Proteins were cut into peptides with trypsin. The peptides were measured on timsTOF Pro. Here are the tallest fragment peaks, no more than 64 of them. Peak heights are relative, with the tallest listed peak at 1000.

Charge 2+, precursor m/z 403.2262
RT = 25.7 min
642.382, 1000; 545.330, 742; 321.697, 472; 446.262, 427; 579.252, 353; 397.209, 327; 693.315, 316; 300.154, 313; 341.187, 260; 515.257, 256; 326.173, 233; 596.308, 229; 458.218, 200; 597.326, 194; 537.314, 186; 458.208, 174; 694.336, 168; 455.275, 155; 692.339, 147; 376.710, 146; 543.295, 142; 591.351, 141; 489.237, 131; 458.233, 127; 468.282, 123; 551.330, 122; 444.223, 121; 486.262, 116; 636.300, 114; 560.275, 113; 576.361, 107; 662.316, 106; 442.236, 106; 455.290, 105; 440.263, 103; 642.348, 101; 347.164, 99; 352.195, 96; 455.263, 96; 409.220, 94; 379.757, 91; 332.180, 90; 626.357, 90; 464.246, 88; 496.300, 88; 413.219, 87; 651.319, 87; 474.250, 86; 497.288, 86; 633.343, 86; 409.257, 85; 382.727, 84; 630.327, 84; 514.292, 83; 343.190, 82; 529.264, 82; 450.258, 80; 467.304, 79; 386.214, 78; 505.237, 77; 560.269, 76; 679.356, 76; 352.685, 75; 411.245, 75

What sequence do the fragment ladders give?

Precursor m/z = 403.2262, charge = 2+, neutral mass = 804.438 Da.

From a start of water plus a proton (19.018), the y ions read from the C-terminal end:
y? 446.262: +427.244 = a stretch of undetermined residues
y? 545.330: +99.068 = V
y? 642.382: +97.052 = P
Subtract the last y ion from the whole peptide (MH+): 163.06 = Y

The b-ion series, read from the N-terminus, with a start of 1.007 (one proton):
b? 489.237: +488.230 = a stretch of undetermined residues
b? 560.269: +71.032 = A
Spacing between the final b ion and MH+ minus water: 227.17 = a mass that would fit K + V

Across the two ladders, b 489.237 to the complement of y 446.262: 129.05 = E

Combined: YPVEA{227.17}. These steps give only the mass of each gap.

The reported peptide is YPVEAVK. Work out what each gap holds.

VK weighs 227.163, for the gap of 227.17.
The peptide's calculated mass is 804.438 Da.

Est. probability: 0.98
Explained peaks: y6 642.382; y5 545.330; y6++ 321.697; y4 446.262; PVEA internal 397.209; VEA internal 300.154; PVE internal 326.173; b4 489.237; b5 560.269